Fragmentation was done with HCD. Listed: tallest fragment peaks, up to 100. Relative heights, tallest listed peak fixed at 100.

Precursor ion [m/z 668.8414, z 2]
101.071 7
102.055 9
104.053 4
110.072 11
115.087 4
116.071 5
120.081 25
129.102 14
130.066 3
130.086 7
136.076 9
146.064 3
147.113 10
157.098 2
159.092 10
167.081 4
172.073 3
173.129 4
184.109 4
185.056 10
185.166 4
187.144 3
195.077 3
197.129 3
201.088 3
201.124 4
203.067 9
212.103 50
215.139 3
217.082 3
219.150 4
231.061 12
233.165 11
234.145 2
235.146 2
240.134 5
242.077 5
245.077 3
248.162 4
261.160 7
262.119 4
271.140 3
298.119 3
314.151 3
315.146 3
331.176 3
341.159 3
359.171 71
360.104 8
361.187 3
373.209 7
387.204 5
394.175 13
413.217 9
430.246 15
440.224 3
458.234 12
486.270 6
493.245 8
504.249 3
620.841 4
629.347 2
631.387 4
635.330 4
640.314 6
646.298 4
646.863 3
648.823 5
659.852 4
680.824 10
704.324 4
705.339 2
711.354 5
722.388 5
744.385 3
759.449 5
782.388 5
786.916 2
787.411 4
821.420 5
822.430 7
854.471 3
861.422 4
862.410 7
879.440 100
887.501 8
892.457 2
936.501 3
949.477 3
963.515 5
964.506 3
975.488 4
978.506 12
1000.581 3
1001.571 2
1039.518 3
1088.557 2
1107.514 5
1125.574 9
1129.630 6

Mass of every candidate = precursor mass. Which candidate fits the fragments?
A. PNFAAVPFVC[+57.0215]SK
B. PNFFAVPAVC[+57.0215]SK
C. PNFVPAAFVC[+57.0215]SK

The answer is PNFVPAAFVC[+57.0215]SK, option C. Ion matches (b and y): 9 for A, 9 for B and 13 for C.

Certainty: 0.99
Fragment matches: 120.081 F immonium, 129.102 y1-H2O, 130.086 y1-NH3, 147.113 y1, 184.109 a2, 195.077 b2-NH3, 197.129 int(VP), 212.103 b2, 234.145 y2, 240.134 int(PAA), 262.119 int(NF), 331.176 a3, 341.159 b3-H2O, 359.171 b3, 361.187 int(NFV), 387.204 int(PAAF), 394.175 y3, 440.224 y8^2, 486.270 int(PAAFV), 493.245 y4, 640.314 y5, 646.298 int(PAAFVC[+57.0215]), 711.354 y6, 782.388 y7, 861.422 y8-H2O, 862.410 y8-NH3, 879.440 y8, 978.506 y9, 1125.574 y10